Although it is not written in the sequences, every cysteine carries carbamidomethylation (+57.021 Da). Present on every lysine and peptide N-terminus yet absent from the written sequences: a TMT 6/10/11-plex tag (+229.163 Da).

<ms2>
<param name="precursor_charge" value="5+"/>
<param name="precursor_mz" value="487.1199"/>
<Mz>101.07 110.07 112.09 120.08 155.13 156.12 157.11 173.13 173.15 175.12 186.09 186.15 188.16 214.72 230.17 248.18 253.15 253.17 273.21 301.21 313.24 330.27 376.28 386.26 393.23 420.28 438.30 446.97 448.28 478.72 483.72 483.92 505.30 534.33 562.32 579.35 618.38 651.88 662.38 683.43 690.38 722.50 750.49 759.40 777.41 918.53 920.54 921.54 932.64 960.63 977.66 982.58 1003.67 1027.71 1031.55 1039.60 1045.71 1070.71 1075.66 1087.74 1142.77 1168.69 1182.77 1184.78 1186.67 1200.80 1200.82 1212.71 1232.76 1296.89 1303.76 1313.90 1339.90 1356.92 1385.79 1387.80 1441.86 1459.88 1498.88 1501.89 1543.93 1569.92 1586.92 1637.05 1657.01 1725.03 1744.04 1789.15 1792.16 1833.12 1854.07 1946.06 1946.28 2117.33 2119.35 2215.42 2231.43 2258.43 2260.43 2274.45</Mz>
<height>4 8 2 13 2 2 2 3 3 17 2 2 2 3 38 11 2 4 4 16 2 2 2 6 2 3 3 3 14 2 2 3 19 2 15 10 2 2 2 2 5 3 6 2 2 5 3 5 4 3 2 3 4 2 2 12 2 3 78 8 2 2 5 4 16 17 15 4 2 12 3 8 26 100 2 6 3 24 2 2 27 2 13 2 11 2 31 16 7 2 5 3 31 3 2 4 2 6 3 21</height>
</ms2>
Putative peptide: YKPLDLRPKKTR - very strong
Theoretical neutral mass: 2430.5610 Da
Precursor error: +0.9 ppm
Share of listed intensity explained: 36%
Backbone bonds with an ion: 6 of 11
Protein: Large ribosomal subunit protein uL29 (RPL35, P42766)
Protein positions: 78-89
Neutral mass: 2430.563 Da
Residues the ladder does not order: P3-L4, L6-R7, P8-T11
Fragment matches:
y1	175.12
y5	1087.74
y7	1356.92
b1	393.23
b2	750.49
b4	960.63
b5	1075.66
y1-H2O	157.11
y5-NH3	1070.71
y7-NH3	1339.90
a2	722.50
a4	932.64
precursor-NH3^5	483.72
int KPLD	683.43
imm(R-NH3)	112.09
intact tag	230.17
precursor-NH3^5 13C	483.92

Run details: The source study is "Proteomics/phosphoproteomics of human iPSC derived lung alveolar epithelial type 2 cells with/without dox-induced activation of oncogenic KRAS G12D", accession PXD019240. The specimen is from Homo sapiens. Sample details: strain: iPSC line with NKX2-1 GFP and SFTPC tdTomato reporters; material: iPSC-derived alveolar epithelial type 2 cells; genotype: doxycycline-inducible KRAS G12D in AAVS1; extract: whole proteome; tmt mix: doxycycline vs vehicle. The digestion used trypsin. Mass spectrometer: Q Exactive HF-X. Charge deconvolution was applied to those fragments whose charge was readable.